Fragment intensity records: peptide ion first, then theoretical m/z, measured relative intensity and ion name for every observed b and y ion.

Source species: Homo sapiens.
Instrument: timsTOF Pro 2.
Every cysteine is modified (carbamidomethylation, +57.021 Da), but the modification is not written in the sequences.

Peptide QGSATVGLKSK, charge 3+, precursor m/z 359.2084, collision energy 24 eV
234.145 65 y2
316.211 100 y6++
344.156 68 b4
362.240 38 y3
465.256 57 b10++
475.324 48 y4
532.345 100 y5
631.414 29 y6
732.461 40 y7

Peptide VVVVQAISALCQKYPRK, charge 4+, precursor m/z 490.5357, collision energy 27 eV
298.213 55 b3
397.281 100 b4
400.267 29 y3
490.261 7 y7++
525.340 69 b5
582.321 62 y9++
596.377 56 b6
625.837 61 y10++
682.379 44 y11++
691.425 69 y5
698.903 62 b13++
781.927 59 y13++
819.484 39 y6
831.461 43 y14++
979.514 51 y7
1250.667 29 y10

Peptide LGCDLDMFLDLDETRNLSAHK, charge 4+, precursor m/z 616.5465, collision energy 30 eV
284.172 38 y2
355.209 29 y3
442.241 58 y4
446.170 28 b4
463.762 51 y8++
528.283 58 y9++
559.254 77 b5
585.797 33 y10++
642.339 100 y11++
674.281 30 b6
699.852 53 y12++
756.394 75 y13++
805.322 72 b7
825.469 46 y7
829.928 28 y14++
895.449 35 y15++
952.390 39 b8
952.962 11 y16++
1009.504 49 y17++
1180.501 22 b10

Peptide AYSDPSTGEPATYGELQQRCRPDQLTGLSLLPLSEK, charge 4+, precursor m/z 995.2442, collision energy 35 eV
322.140 74 b3
437.167 100 b4
534.219 74 b5
722.299 74 b7
779.321 56 b8
886.524 38 y8
999.608 37 y9

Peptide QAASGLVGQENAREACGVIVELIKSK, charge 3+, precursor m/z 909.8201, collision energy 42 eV
271.140 5 b3
358.172 55 b4
362.240 42 y3
415.194 33 b5
465.305 52 y8++
475.324 23 y4
528.278 73 b6
543.350 38 y10++
588.408 11 y5
623.365 60 y11++
627.346 57 b7
684.367 30 b8
706.350 22 b14++
717.451 45 y6
741.868 46 b15++
801.456 29 y14++
812.426 47 b9
816.519 46 y7
836.974 30 y15++
899.929 64 b18++
929.603 28 y8
956.471 35 b19++
958.517 33 y17++
1006.005 40 b20++
1022.546 46 y18++
1051.057 33 y19++
1055.512 24 b11
1085.693 37 y10
1100.591 98 y20++
1126.549 23 b12
1127.068 13 b22++
1157.133 25 y21++
1185.644 100 y22++
1229.160 29 y23++
1245.724 23 y11
1247.658 37 b24++
1264.679 43 y24++
1300.197 28 y25++

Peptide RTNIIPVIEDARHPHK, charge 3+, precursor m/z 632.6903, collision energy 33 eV
284.172 30 y2
348.214 92 b6++
372.199 57 b3
373.214 44 y6++
381.224 51 y3
397.748 72 b7++
430.728 100 y7++
454.290 54 b8++
485.283 40 b4
518.811 40 b9++
551.791 35 y9++
598.367 45 b5
601.325 49 y10++
611.843 71 b11++
649.852 77 y11++
674.385 49 y5
689.894 67 b12++
706.394 50 y12++
745.422 47 y6
758.423 48 b13++
794.488 83 b7
806.950 34 b14++
860.449 46 y7
875.479 43 b15++
907.572 34 b8
989.491 38 y8
1036.615 5 b9
1102.575 38 y9
1151.642 55 b10
1201.644 53 y10
1298.696 31 y11

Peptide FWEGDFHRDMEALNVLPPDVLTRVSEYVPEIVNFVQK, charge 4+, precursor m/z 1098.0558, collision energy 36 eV
520.219 7 b4
537.303 83 y9++
635.351 68 y5
847.504 54 y7
874.878 77 b14++
924.412 98 b15++
980.954 63 b16++
1073.599 92 y9
1215.157 92 y21++
1271.699 100 y22++
1335.731 38 y11

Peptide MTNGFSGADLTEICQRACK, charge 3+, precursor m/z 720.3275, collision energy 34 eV
468.231 82 y7++
551.228 67 b5
662.340 31 y5
697.332 71 y11++
732.850 76 y12++
804.877 100 y14++
822.371 38 y6
878.411 64 y15++
881.346 51 b9
906.922 97 y16++
963.943 97 y17++
1014.467 58 y18++
1064.498 29 y8
1165.545 40 y9

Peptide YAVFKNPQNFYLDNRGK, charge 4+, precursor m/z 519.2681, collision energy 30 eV
235.108 67 b2
351.698 60 y6++
360.235 55 y3
474.278 65 y4
474.751 10 b8++
481.245 41 b4
506.764 56 y8++
531.772 44 b9++
563.786 33 y9++
589.305 56 y5
605.306 28 b10++
609.340 47 b5
676.341 83 y11++
702.389 100 y6
733.363 41 y12++
743.380 45 b12++
797.410 37 y13++
865.453 41 y7
870.944 56 y14++
920.479 26 y15++
1012.521 56 y8
1062.537 33 b9
1126.564 31 y9
1351.675 19 y11
1465.718 5 y12